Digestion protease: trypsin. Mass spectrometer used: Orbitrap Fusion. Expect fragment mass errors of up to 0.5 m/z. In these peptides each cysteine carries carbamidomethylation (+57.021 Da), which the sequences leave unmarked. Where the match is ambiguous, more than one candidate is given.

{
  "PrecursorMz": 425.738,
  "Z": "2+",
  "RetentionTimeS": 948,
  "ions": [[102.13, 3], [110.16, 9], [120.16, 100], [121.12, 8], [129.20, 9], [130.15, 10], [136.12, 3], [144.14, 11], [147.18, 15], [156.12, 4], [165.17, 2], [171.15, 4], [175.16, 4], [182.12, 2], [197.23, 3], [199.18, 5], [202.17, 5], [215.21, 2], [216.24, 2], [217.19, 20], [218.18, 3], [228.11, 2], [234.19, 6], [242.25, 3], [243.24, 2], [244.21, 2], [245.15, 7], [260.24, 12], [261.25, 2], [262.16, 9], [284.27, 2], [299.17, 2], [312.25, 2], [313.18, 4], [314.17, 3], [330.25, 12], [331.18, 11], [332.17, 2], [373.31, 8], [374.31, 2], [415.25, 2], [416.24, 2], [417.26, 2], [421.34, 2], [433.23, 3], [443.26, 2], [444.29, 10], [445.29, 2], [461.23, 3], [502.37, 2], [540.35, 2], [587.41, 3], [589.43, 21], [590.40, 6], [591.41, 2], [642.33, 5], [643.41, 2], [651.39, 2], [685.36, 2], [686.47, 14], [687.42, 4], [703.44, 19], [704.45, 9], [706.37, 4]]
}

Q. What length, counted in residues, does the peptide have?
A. Length: 7 residues.

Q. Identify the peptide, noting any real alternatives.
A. FNSELIK
Estimated probability: 99%

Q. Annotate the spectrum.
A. {"y(1)+": 147.18, "y(2)+": 260.24, "y(3)+": 373.31, "y(4)+": 502.37, "y(5)+": 589.43, "y(6)+": 703.44, "b(2)+": 262.16, "y(1)-H2O+": 129.20, "y(1)-NH3+": 130.15, "y(2)-H2O+": 242.25, "b(2)-H2O+": 244.21, "b(2)-NH3+": 245.15, "b(4)-NH3+": 461.23, "a(2)+": 234.19, "b(6)-H2O+ or y(6)-NH3+": 686.47, "y(3)+ isotope": 374.31, "y(5)+ isotope": 590.40}

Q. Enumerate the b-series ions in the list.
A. b2.